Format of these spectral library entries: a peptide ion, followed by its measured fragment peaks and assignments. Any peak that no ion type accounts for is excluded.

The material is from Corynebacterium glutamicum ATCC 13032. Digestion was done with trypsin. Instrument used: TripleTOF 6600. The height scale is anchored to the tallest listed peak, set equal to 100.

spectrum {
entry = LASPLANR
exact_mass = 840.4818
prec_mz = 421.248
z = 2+
#m/z (Th),Height,label
157.135,81,a2
175.120,62,y1
343.177,35,y3-NH3
360.201,37,y3
369.220,49,b4
473.289,50,y4
553.305,24,y5-NH3
570.336,100,y5
657.363,31,y6
}
ID confidence: 0.99

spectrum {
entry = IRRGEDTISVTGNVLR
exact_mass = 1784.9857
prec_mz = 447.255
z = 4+
#m/z (Th),Height,label
175.119,26,y1
271.160,15,y5-NH3++
288.201,33,y2
387.267,29,y3
483.319,23,b4
484.289,18,y4-NH3
541.314,22,y5-NH3
558.330,41,y5
659.381,30,y6
710.370,41,b6-NH3
727.379,100,b6
810.424,22,b7-H2O
811.401,52,b7-NH3
828.427,19,b7
1010.537,37,b9-H2O
1011.520,11,b9-NH3
1028.562,31,b9
}
ID confidence: 0.99